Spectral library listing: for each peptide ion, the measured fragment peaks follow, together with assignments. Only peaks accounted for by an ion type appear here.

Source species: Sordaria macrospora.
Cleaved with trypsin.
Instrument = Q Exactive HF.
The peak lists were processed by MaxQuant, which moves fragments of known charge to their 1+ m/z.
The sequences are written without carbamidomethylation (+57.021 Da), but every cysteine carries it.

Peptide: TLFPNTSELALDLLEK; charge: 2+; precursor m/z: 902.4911
1442.777 , 100.0 [y_13]
187.145 , 46.1 [a_2]
215.139 , 41.1 [b_2]
1425.755 , 21.8 [y_13-NH3]
1231.678 , 21.4 [y_11]
1130.630 , 21.0 [y_10]
801.475 , 20.2 [y_7]
212.103 , 18.8 [int(PN)]
914.557 , 17.9 [y_8]
1345.719 , 17.0 [y_12]
313.152 , 12.5 [int(PNT)]
730.442 , 12.4 [y_6]
617.355 , 10.9 [y_5]
502.327 , 9.7 [y_4]
712.888 , 9.3 [y_13-H2O^2+]
1043.603 , 8.3 [y_9]
1589.837 , 6.1 [y_14]
276.156 , 6.1 [y_2]
1572.817 , 6.1 [y_14-NH3]
389.240 , 6.0 [y_3]
258.145 , 5.6 [y_2-H2O]
529.226 , 5.6 [int(PNTSE)]
642.310 , 5.0 [int(PNTSEL)]
147.113 , 4.0 [y_1]
786.420 , 3.4 [y_14-H2O^2+]
129.103 , 3.4 [y_1-H2O]
362.208 , 3.2 [b_3]
217.134 , 3.1 [int(FP-CO)]
184.109 , 3.1 [int(PN-CO)]
359.170 , 3.0 [int(FPN)]
342.203 , 2.9 [int(LDL)]
460.223 , 2.7 [int(FPNT)]
295.141 , 2.6 [int(PNT-H2O)]
216.098 , 2.5 [int(NT)]
245.129 , 2.5 [int(FP)]
413.239 , 2.3 [int(LALD)]
1328.697 , 2.2 [y_12-NH3]
217.083 , 2.0 [int(SE)]
130.087 , 2.0 [y_1-NH3]
330.167 , 2.0 [int(SEL)]
1424.760 , 2.0 [y_13-H2O]
227.176 , 1.2 [int(LL)]
243.133 , 1.2 [int(EL)]
300.157 , 1.1 [int(ALD)]
400.183 , 1.1 [int(PNTS)]
199.181 , 1.1 [int(LL-CO)]
1213.672 , 1.0 [y_11-H2O]
Conf.: 99%

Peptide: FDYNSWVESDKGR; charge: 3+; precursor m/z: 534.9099
120.081 , 100.0 [immonium F]
136.076 , 57.1 [immonium Y]
790.406 , 49.1 [y_7]
691.337 , 48.7 [y_6]
235.108 , 23.7 [a_2]
159.092 , 22.1 [immonium W]
562.295 , 21.6 [y_5]
360.235 , 21.5 [y_3]
263.102 , 20.7 [b_2]
1063.517 , 18.8 [y_9]
175.120 , 15.1 [y_1]
976.489 , 13.5 [y_8]
278.113 , 10.1 [int(YN)]
232.141 , 9.0 [y_2]
589.288 , 8.7 [y_10^2+]
670.812 , 8.0 [y_11^2+]
274.118 , 7.8 [int(SW)]
475.268 , 7.4 [y_4]
201.123 , 7.3 [int(VE-CO)]
246.123 , 7.2 [int(SW-CO)]
365.147 , 5.2 [int(YNS)]
488.753 , 4.0 [y_8^2+]
673.329 , 3.9 [y_6-H2O]
395.706 , 3.3 [y_7^2+]
480.172 , 3.3 [int(DYNS)]
728.332 , 3.2 [y_12^2+]
202.082 , 2.8 [int(NS)]
244.130 , 2.8 [int(DK)]
229.117 , 2.7 [int(VE)]
Conf.: 99%

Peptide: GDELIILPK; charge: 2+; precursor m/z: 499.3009
244.166 , 100.0 [y_2]
86.097 , 50.9 [immonium L/I]
173.056 , 40.4 [b_2]
583.417 , 35.8 [y_5]
102.055 , 32.1 [immonium E]
302.099 , 31.2 [b_3]
357.251 , 29.9 [y_3]
70.066 , 28.4 [immonium P]
147.113 , 23.1 [y_1]
470.334 , 21.3 [y_4]
696.499 , 16.7 [y_6]
145.061 , 15.2 [a_2]
129.103 , 13.5 [y_1-H2O]
84.081 , 11.3 [immonium K-NH3]
340.259 , 10.3 [int(LII)]
415.181 , 9.6 [b_4]
226.155 , 9.1 [y_2-H2O]
130.086 , 8.6 [y_1-NH3]
356.217 , 8.0 [int(ELI)]
84.045 , 7.2 [immonium E-H2O]
397.170 , 3.8 [b_4-H2O]
469.301 , 3.7 [int(ELII)]
284.089 , 3.5 [b_3-H2O]
338.207 , 3.2 [int(ELI-H2O)]
825.547 , 3.1 [y_7]
490.295 , 2.3 [p-H2O^2+]
528.264 , 2.3 [b_5]
Conf.: 99%

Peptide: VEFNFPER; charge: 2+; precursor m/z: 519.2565
809.394 , 100.0 [y_6]
201.124 , 89.0 [a_2]
72.082 , 65.3 [immonium V]
229.119 , 49.2 [b_2]
120.081 , 45.9 [immonium F]
662.324 , 43.6 [y_5]
401.216 , 42.4 [y_3]
175.119 , 35.5 [y_1]
548.283 , 29.4 [y_4]
938.439 , 24.8 [y_7]
262.119 , 14.3 [int(FN)]
102.056 , 13.5 [immonium E]
211.108 , 12.7 [b_2-H2O]
384.189 , 11.5 [y_3-NH3]
84.045 , 11.2 [immonium E-H2O]
792.372 , 8.7 [y_6-NH3]
234.123 , 3.5 [int(FN-CO)]
304.161 , 3.3 [y_2]
920.420 , 3.0 [y_7-H2O]
645.298 , 2.7 [y_5-NH3]
531.256 , 2.3 [y_4-NH3]
Conf.: 99%

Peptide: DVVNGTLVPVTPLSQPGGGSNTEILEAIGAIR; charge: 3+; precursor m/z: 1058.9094
1654.878 , 100.0 [y_17]
2080.110 , 23.0 [y_21]
2377.251 , 14.2 [y_24]
681.354 , 13.4 [b_7-H2O]
798.435 , 9.8 [b_8]
416.262 , 8.6 [y_4]
1189.144 , 7.7 [y_24^2+]
781.414 , 6.9 [b_8-NH3]
699.369 , 6.5 [b_7]
2181.169 , 6.3 [y_22]
298.175 , 6.2 [int(PVT)]
426.236 , 6.2 [int(PLSQ)]
600.388 , 5.5 [y_6]
780.430 , 5.4 [b_8-H2O]
2359.242 , 5.1 [y_24-H2O]
842.515 , 5.0 [y_8]
955.601 , 4.4 [y_9]
1869.947 , 3.4 [y_19]
2063.067 , 3.3 [y_21-NH3]
1299.722 , 3.2 [y_12]
729.428 , 3.0 [y_7]
568.268 , 3.0 [b_6-H2O]
280.166 , 2.9 [int(PVT-H2O)]
1386.742 , 2.9 [y_13]
1084.626 , 2.6 [y_10]
1557.807 , 2.6 [y_16]
1764.926 , 2.4 [y_18-H2O]
1443.758 , 2.3 [y_14]
1500.790 , 2.3 [y_15]
508.311 , 2.2 [int(PVTPL)]
1185.670 , 2.2 [y_11]
529.346 , 2.0 [y_5]
312.191 , 2.0 [int(TPL)]
818.934 , 1.9 [y_17-H2O^2+]
586.283 , 1.9 [b_6]
288.203 , 1.9 [y_2]
411.261 , 1.8 [int(TLVP)]
314.170 , 1.7 [b_3]
1657.863 , 1.5 [b_17-NH3]
Conf.: 99%